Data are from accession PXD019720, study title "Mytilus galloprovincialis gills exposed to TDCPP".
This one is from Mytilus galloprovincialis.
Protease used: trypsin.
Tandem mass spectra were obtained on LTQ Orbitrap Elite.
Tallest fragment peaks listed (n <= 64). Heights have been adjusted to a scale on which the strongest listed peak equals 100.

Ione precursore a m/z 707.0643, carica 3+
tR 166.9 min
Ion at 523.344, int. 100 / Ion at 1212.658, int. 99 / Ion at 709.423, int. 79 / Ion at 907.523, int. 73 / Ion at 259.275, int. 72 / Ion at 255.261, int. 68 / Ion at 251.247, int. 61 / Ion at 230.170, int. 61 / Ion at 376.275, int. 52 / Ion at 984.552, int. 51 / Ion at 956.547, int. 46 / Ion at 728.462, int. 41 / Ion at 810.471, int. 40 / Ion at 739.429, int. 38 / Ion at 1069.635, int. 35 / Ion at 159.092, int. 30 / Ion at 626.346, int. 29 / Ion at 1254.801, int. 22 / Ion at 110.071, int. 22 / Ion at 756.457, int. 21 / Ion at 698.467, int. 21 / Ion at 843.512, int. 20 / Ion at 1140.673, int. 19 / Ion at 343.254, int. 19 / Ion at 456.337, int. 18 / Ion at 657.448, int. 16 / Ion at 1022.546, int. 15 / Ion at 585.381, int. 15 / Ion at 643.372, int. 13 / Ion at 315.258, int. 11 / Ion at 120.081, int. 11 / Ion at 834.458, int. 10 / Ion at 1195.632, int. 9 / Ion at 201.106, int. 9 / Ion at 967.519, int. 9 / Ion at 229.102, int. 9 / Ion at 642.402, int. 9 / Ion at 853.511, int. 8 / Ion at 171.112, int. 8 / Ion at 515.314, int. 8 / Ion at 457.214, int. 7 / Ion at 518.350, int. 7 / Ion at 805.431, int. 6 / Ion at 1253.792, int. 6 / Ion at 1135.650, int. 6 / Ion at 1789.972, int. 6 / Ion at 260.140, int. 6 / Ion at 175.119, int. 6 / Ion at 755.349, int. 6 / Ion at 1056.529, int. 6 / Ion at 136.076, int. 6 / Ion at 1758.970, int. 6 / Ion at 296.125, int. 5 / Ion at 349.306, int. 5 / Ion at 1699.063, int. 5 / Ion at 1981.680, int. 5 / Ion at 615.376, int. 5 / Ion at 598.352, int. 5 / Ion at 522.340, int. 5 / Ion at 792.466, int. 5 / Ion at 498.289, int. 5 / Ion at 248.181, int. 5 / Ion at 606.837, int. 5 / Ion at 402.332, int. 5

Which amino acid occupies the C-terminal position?
That is lysine (K).

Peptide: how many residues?
The peptide has 13 residues.

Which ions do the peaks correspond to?
376.28 is y1 +K[TMT6plex]; 523.34 is y2 +F; 709.42 is y3 +W; 810.47 is y4 +T; 907.52 is y5 +P; 1022.55 is y6 +D; 515.31 is b2 +[TMT6plex]-RE; 643.37 is b3 +Q; 756.46 is b4 +L; 853.51 is b5 +P; 984.55 is b6 +M; 1212.66 is b8 +ID; 606.84 is b8^2; 792.47 is y4-H2O; 498.29 is b2-NH3; 626.35 is b3-NH3; 739.43 is b4-NH3; 967.52 is b6-NH3; 1195.63 is b8-NH3; 615.38 is a3; 728.46 is a4; 201.11 is internal PM-CO; 229.10 is internal PM; 457.21 is internal PMID; 120.08 is imm(F); 159.09 is imm(W); 230.17 is whole tag

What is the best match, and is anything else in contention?
[TMT6plex]-REQLPMIDPTWFK[TMT6plex]
Confidence: near certain, 99%